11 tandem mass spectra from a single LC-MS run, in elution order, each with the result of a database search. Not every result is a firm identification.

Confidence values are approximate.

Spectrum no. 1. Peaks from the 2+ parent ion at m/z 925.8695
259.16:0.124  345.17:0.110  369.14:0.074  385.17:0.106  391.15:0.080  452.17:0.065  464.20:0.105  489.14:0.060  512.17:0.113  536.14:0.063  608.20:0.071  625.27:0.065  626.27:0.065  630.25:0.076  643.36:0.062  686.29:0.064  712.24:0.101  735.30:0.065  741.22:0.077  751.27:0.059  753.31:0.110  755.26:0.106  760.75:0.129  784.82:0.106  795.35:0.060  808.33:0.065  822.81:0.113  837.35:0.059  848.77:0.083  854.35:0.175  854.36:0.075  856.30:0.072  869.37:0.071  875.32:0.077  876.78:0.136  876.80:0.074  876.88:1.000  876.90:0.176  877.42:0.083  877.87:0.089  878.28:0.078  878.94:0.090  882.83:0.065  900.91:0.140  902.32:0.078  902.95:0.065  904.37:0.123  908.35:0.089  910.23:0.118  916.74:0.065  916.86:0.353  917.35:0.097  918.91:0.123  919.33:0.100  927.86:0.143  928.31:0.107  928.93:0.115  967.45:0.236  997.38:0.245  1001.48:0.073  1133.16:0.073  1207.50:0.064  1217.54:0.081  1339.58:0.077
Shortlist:
1) SKES[Phospho]NEELTESC[Carbamidomethyl]ETK (0.60)
2) S[Phospho]KESNEELTESC[Carbamidomethyl]ETK (0.15)
The doubt is over which residue is modified.
Peak identities under the best match:
345.17,b3
512.17,b4
608.20,b5-H2O
735.30,y6-H2O
753.31,y6
755.26,b6
837.35,y7-NH3
854.36,y7
876.88,precursor-H3PO4^2+
916.86,precursor-H2O^2+
917.35,precursor-NH3^2+
967.45,y8
997.38,b8
1207.50,y10-H2O
1339.58,y11

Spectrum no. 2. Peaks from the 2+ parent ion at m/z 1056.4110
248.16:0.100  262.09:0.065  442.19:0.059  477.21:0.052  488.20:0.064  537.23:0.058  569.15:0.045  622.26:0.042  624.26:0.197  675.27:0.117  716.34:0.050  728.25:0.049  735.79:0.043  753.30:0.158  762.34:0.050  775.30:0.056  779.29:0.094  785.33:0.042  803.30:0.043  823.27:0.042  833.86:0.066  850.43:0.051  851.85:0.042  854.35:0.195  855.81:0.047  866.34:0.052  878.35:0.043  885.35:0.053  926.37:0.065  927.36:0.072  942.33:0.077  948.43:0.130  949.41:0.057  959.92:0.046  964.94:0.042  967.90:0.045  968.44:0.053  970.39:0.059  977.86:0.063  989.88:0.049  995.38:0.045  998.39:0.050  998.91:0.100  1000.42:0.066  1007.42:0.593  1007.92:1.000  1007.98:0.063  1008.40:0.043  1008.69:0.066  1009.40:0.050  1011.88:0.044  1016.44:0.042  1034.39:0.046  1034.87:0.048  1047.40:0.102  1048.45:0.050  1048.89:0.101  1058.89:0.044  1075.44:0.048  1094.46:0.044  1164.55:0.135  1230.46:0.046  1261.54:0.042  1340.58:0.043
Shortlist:
1) TC[Carbamidomethyl]SKES[Phospho]NEELTESC[Carbamidomethyl]ETK (0.90)
2) TC[Carbamidomethyl]S[Phospho]KESNEELTESC[Carbamidomethyl]ETK (0.05)
The doubt is over which residue is modified.
Theoretical neutral mass: 2110.8072 Da; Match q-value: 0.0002; Termini: one end was not made by the enzyme
Peak identities under the best match:
248.16,y2
262.09,b2
477.21,b4
537.23,y4
624.26,y5
675.27,b6-H3PO4
753.30,y6
779.29,b13-H2O^2+
854.35,y7
1007.42,precursor-H3PO4^2+
1007.92,precursor-H3PO4^2+ isotope
1047.40,precursor-H2O^2+
1261.54,b11-H3PO4

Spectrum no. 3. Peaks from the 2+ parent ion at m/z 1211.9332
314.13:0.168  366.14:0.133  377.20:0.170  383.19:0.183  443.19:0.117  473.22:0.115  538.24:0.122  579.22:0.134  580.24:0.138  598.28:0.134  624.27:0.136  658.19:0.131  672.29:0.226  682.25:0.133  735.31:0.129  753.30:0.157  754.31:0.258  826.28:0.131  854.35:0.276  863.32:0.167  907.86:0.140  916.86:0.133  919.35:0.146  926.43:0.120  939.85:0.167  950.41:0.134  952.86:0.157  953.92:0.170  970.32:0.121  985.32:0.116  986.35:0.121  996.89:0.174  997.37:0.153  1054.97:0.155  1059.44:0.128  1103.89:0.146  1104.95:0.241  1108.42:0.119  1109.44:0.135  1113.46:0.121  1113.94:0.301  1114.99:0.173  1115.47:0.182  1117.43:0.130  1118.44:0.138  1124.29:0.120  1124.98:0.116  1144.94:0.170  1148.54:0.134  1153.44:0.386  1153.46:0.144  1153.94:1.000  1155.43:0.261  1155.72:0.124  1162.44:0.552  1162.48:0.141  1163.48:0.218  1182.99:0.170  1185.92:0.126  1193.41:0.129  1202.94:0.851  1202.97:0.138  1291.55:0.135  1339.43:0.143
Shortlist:
1) ETTC[Carbamidomethyl]S[Phospho]KES[Phospho]NEELTESC[Carbamidomethyl]ETK selected as M+1 (0.50)
2) ET[Phospho]TC[Carbamidomethyl]SKES[Phospho]NEELTESC[Carbamidomethyl]ETK selected as M+1 (0.05)
The doubt is over which residue is modified.
Peak identities under the best match:
377.20,y3
473.22,int. EELT
624.27,y5
735.31,y6-H2O
753.30,y6
754.31,y6 isotope
826.28,b13-H2O^2+
854.35,y7
916.86,y15-H3PO4^2+
950.41,y8-NH3
985.32,b8-H3PO4
996.89,y16-H3PO4^2+
1162.44,precursor-H3PO4^2+
1202.94,precursor-NH3^2+

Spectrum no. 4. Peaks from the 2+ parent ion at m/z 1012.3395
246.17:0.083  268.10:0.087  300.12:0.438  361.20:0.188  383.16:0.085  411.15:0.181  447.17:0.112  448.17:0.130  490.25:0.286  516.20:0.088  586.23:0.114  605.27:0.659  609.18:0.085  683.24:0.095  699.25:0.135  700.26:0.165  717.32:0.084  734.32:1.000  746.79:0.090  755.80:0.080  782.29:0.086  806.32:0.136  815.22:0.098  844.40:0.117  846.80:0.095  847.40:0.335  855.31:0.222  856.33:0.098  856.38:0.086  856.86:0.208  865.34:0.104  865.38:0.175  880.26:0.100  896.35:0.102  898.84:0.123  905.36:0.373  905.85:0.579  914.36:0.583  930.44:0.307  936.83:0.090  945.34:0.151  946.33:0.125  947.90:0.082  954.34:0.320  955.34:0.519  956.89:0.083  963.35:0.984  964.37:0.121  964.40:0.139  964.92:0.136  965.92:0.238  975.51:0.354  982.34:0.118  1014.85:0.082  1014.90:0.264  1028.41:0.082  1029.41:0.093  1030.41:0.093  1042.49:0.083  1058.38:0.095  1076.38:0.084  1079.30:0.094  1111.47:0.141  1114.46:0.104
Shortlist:
1) ESTES[Phospho]S[Phospho]NTT[Phospho]IEDEDVK (0.45)
2) ESTES[Phospho]SNT[Phospho]T[Phospho]IEDEDVK (0.20)
3) ESTESS[Phospho]NT[Phospho]T[Phospho]IEDEDVK (0.10)
4) EST[Phospho]ESS[Phospho]NTT[Phospho]IEDEDVK (0.05)
The doubt is over which residue is modified.
Peak identities under the best match:
300.12,b3-H2O
361.20,y3
447.17,b4
490.25,y4
516.20,b5-H3PO4
605.27,y5
734.32,y6
847.40,y7
855.31,y14-H3PO4^2+
898.84,y15-H3PO4^2+
930.44,y8-H3PO4
963.35,precursor-H3PO4^2+
1028.41,y8
1079.30,b9-H3PO4
1111.47,y9-H2O

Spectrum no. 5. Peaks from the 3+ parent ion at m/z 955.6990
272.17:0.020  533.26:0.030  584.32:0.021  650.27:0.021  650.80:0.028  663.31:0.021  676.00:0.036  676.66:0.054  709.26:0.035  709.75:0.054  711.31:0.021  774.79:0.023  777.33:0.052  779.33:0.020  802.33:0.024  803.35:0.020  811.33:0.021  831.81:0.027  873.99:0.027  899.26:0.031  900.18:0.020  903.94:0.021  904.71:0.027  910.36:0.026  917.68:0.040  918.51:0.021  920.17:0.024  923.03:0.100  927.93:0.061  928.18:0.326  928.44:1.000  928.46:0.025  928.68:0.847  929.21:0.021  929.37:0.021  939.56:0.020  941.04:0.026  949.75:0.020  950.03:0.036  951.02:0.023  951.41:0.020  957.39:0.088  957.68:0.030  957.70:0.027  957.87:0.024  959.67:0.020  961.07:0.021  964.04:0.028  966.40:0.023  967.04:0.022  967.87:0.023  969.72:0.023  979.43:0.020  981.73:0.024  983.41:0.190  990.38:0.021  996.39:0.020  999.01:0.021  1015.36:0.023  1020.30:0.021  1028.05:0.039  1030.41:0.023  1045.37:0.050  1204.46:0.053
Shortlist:
1) REEEEEEEGSIMN[Deamidated]GS[Phospho]TAEDEEQTR (0.60)
Peak identities:
533.26,y4
650.27,b11-H2O^2+
709.26,y12^2+
709.75,y12^2+ isotope
774.79,y13^2+
777.33,y6
802.33,b6
923.03,precursor-H3PO4^3+
950.03,precursor-NH3^3+
967.87,y17^2+
983.41,y18-H3PO4^2+
1204.46,b10

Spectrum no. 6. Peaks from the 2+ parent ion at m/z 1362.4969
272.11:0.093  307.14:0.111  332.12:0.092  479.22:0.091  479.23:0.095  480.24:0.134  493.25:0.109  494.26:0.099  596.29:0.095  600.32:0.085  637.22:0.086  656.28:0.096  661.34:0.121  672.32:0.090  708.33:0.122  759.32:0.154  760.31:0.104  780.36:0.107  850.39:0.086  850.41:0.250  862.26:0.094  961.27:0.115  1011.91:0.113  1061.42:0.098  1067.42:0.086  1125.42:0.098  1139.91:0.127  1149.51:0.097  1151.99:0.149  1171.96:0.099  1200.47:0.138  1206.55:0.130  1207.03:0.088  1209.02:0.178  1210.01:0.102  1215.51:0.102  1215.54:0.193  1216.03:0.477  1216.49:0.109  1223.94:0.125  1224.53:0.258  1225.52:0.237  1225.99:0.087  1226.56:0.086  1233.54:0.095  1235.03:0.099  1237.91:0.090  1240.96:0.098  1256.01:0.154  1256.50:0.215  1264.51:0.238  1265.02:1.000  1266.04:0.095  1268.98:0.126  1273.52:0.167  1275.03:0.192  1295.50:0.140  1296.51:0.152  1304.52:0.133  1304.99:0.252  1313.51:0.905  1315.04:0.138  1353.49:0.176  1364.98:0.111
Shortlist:
1) DNFWEMGDTGPC[Carbamidomethyl]GPC[Carbamidomethyl]S[Phospho]EIHYDR selected as M+1 (0.25)
2) DN[Deamidated]FWEMGDTGPC[Carbamidomethyl]GPC[Carbamidomethyl]S[Phospho]EIHYDR (0.10)
3) DNFWEMGDTGPC[Carbamidomethyl]GPC[Carbamidomethyl]SEIHY[Phospho]DR selected as M+1 (0.05)
4) DNFWEMGDT[Phospho]GPC[Carbamidomethyl]GPC[Carbamidomethyl]SEIHYDR selected as M+1 (0.05)
Peak identities under the best match:
1215.51,y10-H3PO4
1256.50,y9
1295.50,y10-H2O
1296.51,y10-H2O isotope
1304.52,y21^2+
1313.51,y10
1353.49,precursor-NH3^2+

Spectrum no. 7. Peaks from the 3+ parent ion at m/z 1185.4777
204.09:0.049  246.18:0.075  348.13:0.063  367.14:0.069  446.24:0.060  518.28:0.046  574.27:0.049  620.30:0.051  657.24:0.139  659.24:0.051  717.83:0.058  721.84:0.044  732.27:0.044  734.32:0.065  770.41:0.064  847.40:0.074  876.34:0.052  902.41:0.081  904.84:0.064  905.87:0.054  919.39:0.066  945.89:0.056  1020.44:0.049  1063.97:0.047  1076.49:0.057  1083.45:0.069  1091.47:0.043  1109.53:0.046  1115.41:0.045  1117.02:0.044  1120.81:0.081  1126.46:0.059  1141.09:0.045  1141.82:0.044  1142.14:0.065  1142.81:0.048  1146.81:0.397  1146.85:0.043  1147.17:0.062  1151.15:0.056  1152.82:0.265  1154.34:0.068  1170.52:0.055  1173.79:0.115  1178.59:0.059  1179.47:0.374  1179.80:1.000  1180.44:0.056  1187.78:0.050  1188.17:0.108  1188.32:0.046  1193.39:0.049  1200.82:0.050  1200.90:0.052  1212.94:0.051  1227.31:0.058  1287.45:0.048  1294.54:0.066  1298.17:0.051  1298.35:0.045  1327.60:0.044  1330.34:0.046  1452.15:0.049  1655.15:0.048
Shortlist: unidentified

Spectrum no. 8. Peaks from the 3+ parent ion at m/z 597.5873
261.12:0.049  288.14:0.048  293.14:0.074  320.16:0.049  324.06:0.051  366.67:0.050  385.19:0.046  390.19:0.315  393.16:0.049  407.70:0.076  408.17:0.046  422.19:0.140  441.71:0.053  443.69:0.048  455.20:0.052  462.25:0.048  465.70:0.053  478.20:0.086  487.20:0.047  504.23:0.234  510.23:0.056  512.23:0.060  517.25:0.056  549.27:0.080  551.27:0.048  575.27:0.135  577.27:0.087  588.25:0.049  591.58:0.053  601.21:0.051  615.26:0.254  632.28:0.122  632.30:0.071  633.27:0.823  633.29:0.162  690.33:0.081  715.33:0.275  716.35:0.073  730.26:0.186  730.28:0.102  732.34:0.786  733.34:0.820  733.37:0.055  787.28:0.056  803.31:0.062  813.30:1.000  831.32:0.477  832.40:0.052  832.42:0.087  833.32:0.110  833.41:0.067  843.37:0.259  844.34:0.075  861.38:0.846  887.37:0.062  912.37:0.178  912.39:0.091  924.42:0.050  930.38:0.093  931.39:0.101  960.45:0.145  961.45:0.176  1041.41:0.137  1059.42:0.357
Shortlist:
1) RYS[Phospho]WGTVEVENPHH (0.99)
Theoretical neutral mass: 1789.7573 Da; Termini: one end was not made by the enzyme
Peak identities:
288.14,b4-H3PO4^2+
293.14,y2
390.19,y3
422.19,y7-H2O^2+
465.70,b7^2+
478.20,int. ENPH
487.20,y4-NH3
504.23,y4
575.27,b4-H3PO4
591.58,precursor-H2O^3+
615.26,y5-H2O
632.30,b5-H3PO4
633.27,y5
715.33,y6-NH3
730.28,b5
732.34,y6
733.34,b6-H3PO4
813.30,b6-H2O
831.32,b6
832.42,b7-H3PO4
843.37,y7-H2O
844.34,y7-NH3
861.38,y7
912.37,b7-H2O
930.38,b7
960.45,y8
961.45,b8-H3PO4
1041.41,b8-H2O
1059.42,b8

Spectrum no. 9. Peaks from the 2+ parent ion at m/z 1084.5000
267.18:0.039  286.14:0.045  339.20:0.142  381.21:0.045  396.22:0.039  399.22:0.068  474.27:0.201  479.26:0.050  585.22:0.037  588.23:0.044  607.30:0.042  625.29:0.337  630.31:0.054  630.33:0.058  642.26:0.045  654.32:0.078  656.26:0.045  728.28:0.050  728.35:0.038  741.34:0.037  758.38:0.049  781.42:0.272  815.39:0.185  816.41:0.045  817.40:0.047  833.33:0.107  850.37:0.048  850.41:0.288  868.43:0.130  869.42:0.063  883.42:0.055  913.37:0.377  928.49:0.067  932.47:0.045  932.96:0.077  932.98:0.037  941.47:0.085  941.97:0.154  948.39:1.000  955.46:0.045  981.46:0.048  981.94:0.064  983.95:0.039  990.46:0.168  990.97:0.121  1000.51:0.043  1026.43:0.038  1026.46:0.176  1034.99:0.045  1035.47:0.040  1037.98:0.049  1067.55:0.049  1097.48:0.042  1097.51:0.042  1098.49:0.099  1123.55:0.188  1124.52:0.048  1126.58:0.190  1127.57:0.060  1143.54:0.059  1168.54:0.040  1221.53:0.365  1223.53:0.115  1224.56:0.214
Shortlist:
1) STPLQGGSNSAAAIGQSS[Phospho]GELR (0.70)
2) STPLQGGSNSAAAIGQS[Phospho]SGELR (0.30)
The doubt is over which residue is modified.
Peak identities under the best match:
286.14,b3
339.20,int. PLQ
381.21,b4-H2O
396.22,int. PLQG
399.22,b4
474.27,y4
630.31,y6-H3PO4
728.28,y6
728.35,b8
758.38,y7-H3PO4
815.39,y8-H3PO4
913.37,y8
928.49,y9-H3PO4
941.47,y20-H3PO4^2+
941.97,y20-H3PO4^2+ isotope
981.46,y20-H2O^2+
981.94,y20-NH3^2+
990.46,y20^2+
1026.46,y9
1097.48,y10
1124.52,b13-H2O
1168.54,y11

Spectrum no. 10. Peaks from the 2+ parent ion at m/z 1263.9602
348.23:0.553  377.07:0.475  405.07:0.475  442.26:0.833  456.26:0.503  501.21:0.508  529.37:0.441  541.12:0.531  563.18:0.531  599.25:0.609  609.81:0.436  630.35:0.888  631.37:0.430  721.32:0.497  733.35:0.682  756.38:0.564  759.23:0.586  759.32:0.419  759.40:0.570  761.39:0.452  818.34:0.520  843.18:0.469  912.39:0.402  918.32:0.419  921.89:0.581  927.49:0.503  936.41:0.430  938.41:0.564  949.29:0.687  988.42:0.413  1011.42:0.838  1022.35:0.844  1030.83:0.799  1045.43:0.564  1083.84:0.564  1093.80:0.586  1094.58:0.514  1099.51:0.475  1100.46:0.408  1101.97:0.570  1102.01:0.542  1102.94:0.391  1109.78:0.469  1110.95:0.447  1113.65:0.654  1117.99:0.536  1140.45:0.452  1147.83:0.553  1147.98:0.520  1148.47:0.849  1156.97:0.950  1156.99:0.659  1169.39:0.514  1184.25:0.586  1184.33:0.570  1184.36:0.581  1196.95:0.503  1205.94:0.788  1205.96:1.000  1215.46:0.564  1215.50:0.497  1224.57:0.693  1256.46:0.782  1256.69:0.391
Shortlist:
1) STDEYSEADEEEEEEEGKPS[Phospho]R selected as M+2 (0.55)
Peak identities:
1011.42,y8
1140.45,y9
1256.46,b11

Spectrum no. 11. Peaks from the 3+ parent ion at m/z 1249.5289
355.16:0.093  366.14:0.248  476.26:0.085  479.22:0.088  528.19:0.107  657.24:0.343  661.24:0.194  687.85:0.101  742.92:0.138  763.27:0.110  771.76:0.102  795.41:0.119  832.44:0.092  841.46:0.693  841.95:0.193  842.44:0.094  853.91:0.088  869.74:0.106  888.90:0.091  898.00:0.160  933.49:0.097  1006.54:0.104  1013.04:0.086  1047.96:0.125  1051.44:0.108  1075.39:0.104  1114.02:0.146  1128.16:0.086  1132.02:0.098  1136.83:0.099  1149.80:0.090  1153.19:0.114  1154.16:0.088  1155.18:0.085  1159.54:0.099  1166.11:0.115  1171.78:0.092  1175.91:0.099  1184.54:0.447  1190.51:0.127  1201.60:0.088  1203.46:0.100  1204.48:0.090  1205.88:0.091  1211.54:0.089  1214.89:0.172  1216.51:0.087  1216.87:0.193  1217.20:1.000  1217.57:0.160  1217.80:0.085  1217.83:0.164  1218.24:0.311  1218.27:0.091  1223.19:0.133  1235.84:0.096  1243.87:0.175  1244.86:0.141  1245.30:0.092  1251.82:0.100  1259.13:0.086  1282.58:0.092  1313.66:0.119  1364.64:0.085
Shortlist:
1) KQLS[Phospho]ES[Phospho]S[Phospho]DDDYDDVDIPTPAEDTPPPLPPKPK (0.40)
Peak identities:
841.46,y16^2+
869.74,b13^2+
898.00,y17^2+
1201.60,y22^2+
1216.87,precursor-H3PO4^3+
1243.87,precursor-NH3^3+
1259.13,y23^2+

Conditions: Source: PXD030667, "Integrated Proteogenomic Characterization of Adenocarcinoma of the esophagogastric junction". The sample was sourced from Homo sapiens. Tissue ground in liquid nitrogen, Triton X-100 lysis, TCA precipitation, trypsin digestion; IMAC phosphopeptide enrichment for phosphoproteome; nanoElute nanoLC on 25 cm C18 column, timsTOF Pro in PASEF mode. Protein cleavage by trypsin.